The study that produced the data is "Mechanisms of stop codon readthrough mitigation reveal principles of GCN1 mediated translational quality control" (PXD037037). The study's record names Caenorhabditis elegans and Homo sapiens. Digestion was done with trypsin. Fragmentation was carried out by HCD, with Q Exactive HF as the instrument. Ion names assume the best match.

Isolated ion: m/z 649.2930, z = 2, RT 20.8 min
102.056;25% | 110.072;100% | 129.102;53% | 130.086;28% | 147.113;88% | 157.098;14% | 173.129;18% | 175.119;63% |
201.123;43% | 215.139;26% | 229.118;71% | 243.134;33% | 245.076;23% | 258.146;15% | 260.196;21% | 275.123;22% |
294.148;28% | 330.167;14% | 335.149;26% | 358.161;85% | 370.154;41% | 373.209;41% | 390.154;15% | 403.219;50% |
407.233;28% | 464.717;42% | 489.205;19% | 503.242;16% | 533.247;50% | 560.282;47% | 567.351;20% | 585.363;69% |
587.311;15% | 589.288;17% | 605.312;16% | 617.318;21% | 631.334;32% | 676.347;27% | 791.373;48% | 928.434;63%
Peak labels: 175.119 y1; 335.149 y2; 676.347 y5; 791.373 y6; 928.434 y7; 464.717 y7++; 533.247 y8++; 370.154 b3; 330.167 y5-NH3++; 489.205 b4-H2O; 390.154 HHD internal; 102.056 imm(E); 110.072 imm(H)
Possible sequences:
1) TMHHDIVEC[Carbamidomethyl]R	confident
Chemical formula: C52H84N18O17S2
Backbone bonds with an ion: 6 of 9
Source protein: Nematode cuticle collagen N-terminal domain-containing protein (col-119, Q18799)
Location: 45-54
Organism: Caenorhabditis elegans